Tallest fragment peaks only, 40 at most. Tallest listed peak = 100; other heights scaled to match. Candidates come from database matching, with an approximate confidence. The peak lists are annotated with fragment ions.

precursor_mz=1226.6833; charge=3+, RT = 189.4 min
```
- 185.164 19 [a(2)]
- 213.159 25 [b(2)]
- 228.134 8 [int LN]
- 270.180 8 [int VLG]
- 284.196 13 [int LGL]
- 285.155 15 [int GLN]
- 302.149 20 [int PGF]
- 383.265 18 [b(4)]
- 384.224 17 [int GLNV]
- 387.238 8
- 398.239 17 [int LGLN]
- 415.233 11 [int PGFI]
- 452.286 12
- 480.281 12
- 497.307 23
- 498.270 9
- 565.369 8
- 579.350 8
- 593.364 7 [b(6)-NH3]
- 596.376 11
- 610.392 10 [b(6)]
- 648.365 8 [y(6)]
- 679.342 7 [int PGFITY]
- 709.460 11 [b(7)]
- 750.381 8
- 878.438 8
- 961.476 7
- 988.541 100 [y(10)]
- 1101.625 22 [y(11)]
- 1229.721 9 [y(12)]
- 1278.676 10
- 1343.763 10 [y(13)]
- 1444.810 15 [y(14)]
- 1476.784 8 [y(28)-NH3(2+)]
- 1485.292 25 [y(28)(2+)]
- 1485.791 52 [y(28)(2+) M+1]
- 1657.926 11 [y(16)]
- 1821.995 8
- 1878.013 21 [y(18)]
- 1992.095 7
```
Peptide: IVLGLNVPGFITYAQTIGYNVTNKLPSGVSSIVSR (85%)
Modified residues: none
Elemental formula: C168H273N43O49
Mass error: +2.4 ppm
Matched intensity: 78%
Backbone bonds with an ion: 12 of 34
Source protein: Chlorosome protein J (csmJ, O68983)
Organism: Chlorobaculum tepidum

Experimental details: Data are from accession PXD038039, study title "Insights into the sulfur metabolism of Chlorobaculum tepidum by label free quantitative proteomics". The sample was obtained from Chlorobaculum tepidum TLS. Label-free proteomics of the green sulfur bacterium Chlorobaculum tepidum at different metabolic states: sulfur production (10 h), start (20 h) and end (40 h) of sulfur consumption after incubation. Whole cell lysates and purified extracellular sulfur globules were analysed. Recorded for this sample: material: whole cell lysate; time: 40 hours post incubation. Protein digestion was performed with trypsin. The method of fragmentation was HCD.